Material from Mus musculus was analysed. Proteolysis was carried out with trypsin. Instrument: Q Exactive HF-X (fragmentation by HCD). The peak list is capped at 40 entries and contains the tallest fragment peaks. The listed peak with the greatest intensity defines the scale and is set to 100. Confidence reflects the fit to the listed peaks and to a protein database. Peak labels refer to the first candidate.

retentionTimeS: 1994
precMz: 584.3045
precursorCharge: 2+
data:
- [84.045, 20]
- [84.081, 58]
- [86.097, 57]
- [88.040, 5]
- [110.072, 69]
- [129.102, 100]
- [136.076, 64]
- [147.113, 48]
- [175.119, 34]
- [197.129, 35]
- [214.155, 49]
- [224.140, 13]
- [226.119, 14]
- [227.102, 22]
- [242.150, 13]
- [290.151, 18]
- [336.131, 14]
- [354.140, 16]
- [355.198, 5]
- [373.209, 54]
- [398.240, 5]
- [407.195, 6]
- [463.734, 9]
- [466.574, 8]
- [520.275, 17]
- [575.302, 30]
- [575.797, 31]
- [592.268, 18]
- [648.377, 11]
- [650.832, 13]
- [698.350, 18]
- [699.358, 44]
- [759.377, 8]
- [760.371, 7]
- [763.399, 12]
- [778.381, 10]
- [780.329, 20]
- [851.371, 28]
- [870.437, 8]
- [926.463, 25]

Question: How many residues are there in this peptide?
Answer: 9 amino acid residues.

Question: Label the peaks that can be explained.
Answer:
* 147.113 = y1 +K
* 373.209 = y3 +PE
* 520.275 = y4 +F
* 648.377 = y5 +K
* 763.399 = y6 +D
* 926.463 = y7 +Y
* 463.734 = y7(2+)
* 242.150 = b2 +QI
* 129.102 = y1-H2O
* 355.198 = y3-H2O
* 224.140 = b2-H2O
* 778.381 = b6-NH3
* 214.155 = a2
* 575.302 = precursor-H2O(2+)
* 575.797 = precursor-NH3(2+)
* 227.102 = internal PE
* 407.195 = internal YDK
* 84.045 = immonium E-H2O
* 84.081 = immonium K-NH3
* 86.097 = immonium L/I
* 88.040 = immonium D
* 136.076 = immonium Y

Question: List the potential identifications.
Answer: QIYDKFPEK
Assignment confidence: 0.99

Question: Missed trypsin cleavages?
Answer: Missed cleavage count: 1; located after K5.

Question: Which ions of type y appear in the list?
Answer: y1, y3, y4, y5, y6 and y7.

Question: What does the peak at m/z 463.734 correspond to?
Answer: The signal at m/z 463.734 is annotated y7(2+): the last 7 residues (YDKFPEK), charge 2+.

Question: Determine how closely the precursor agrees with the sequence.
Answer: Taking 584.3059 as the calculated m/z, the error equals -2.3 ppm.